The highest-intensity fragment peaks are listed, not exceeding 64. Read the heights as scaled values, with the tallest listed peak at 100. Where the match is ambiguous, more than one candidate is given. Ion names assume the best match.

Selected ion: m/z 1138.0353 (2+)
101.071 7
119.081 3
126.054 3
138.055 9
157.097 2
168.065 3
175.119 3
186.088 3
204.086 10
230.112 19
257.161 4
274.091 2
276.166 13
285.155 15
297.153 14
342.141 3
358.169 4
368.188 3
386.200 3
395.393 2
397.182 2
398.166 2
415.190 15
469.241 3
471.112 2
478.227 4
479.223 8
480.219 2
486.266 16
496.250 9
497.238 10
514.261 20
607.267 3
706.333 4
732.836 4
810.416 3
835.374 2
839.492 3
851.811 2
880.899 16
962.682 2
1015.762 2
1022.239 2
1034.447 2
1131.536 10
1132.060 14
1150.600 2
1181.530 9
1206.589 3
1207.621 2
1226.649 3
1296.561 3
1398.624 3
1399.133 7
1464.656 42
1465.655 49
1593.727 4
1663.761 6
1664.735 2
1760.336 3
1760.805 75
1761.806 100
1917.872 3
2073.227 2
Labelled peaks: y1 +R = 175.119 | y2 +T = 276.166 | y4 +SD = 478.227 | y5 +E = 607.267 | y6 +V = 706.333 | y7 +E = 835.374 | y10 +FQA = 1181.530 | y11 +D = 1296.561 | y13 +PA = 1464.656 | y13 2+ = 732.836 | y15 +AQ = 1663.761 | y16 +P = 1760.805 | y16 2+ = 880.899 | b2 +TQ = 230.112 | b3 +Q = 358.169 | b4 +G = 415.190 | b5 +V = 514.261 | b8 +PAQ = 810.416 | b4-H2O = 397.182 | b4-NH3 = 398.166 | b5-H2O = 496.250 | b5-NH3 = 497.238 | a5 = 486.266 | int GV = 157.097 | int QG = 186.088 | int QGV = 285.155 | int PAQ = 297.153 | imm(Q) = 101.071 | y13 M+1 = 1465.655 | y16 M+1 = 1761.806
Possible identities:
1. TQQGVPAQPADFQAEVESDTR at M+1 - 90%
PTMs: none | Molecular formula: C95H148N28O37 | Explained intensity: 78% | Bonds covered: 14 of 20 | Species: Homo sapiens

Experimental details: Source organism: Homo sapiens. The sample: fraction: 06. The peptides result from digestion with trypsin. The fragments were produced by HCD.